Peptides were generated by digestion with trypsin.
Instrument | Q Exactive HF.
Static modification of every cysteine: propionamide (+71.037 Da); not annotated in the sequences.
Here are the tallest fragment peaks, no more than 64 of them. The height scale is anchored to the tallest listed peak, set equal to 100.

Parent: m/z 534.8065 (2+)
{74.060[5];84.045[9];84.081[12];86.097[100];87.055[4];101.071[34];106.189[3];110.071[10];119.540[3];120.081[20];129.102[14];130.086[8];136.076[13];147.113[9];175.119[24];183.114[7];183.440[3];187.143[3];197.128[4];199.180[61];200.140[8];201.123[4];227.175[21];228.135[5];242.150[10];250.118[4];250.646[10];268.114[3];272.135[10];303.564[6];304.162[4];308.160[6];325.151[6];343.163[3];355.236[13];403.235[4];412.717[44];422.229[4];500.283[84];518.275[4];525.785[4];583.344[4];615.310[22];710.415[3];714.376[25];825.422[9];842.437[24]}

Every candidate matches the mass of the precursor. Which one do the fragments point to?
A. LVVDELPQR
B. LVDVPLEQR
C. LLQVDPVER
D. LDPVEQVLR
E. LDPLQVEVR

C

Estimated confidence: 0.99
Peak identities: 175.119 (y1) | 304.162 (y2) | 403.235 (y3) | 500.283 (y4) | 250.646 (y4^2) | 615.310 (y5) | 308.160 (y5^2) | 714.376 (y6) | 842.437 (y7) | 227.175 (b2) | 355.236 (b3) | 825.422 (y7-NH3) | 412.717 (y7-H2O^2) | 199.180 (a2) | 197.128 (internal PV) | 200.140 (internal QV-CO) | 228.135 (internal QV) | 242.150 (internal LQ) | 343.163 (internal QVD) | 84.045 (Imm-E-H2O) | 86.097 (Imm-L/I) | 101.071 (Imm-Q)